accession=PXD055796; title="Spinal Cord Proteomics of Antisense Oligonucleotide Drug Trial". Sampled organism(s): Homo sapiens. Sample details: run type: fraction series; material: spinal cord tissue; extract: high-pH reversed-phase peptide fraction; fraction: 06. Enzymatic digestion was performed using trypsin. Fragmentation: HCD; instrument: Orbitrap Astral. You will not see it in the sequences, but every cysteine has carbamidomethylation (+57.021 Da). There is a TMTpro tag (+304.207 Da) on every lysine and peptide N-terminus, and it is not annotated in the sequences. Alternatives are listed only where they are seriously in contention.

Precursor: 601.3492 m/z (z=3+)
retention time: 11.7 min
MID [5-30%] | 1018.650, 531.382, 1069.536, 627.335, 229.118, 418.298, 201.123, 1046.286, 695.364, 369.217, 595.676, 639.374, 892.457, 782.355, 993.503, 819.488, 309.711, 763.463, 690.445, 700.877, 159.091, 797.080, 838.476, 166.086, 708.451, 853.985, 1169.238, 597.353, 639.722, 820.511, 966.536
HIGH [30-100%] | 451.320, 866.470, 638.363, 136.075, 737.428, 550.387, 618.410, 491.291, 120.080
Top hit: WFVEVEGTVK - 99%
PTMs: only the fixed ones | Elemental formula: C73[13C]14H134N14[15N]4O22 | Calculated monoisotopic mass: 1801.0271 Da | Error: -0.7 ppm | Share of listed intensity explained: 53% | Protein: Acetyl-CoA carboxylase 1 (ACACA, Q13085)
Annotation: imm. F = 120.080, imm. W = 159.091, int. TV = 201.123, int. VE = 229.118, y1+ = 451.320, b1+ = 491.291, y2+ = 550.387, precursor-NH3+++ = 595.676, b2+ = 638.363, y4-H2O+ = 690.445, y4+ = 708.451, b3+ = 737.428, y5-H2O+ = 819.488, a4+ = 838.476, b4+ = 866.470